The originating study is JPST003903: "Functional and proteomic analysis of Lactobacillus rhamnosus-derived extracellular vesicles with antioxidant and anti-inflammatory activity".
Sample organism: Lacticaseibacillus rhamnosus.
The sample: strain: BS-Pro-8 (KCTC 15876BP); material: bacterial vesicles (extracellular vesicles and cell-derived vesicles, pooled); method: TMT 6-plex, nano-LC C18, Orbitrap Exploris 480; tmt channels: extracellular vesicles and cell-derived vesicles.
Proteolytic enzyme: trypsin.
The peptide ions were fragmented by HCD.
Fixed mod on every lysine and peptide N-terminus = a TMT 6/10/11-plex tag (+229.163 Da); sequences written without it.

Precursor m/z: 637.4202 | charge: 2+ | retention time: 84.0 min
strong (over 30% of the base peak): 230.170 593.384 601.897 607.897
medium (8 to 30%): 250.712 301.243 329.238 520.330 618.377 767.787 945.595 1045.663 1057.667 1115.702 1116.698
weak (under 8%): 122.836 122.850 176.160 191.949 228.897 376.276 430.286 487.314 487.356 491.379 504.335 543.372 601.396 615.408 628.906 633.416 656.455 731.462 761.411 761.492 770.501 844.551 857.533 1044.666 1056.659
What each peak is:
230.170 → whole tag
301.243 → a1
329.238 → b1
376.276 → y1
430.286 → b2
504.335 → y2
543.372 → b3
618.377 → y3
628.906 → p-NH3 2+
656.455 → b4
731.462 → y4
770.501 → b5
844.551 → y5
945.595 → y6
Call: VTILNQK
Chance of being right: 99%
Could also be: -
Modified residues: only the fixed ones
Mass error: +6.8 ppm
Backbone bonds with an ion: 6 of 6
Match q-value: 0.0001
Observed mass: 1272.826 Da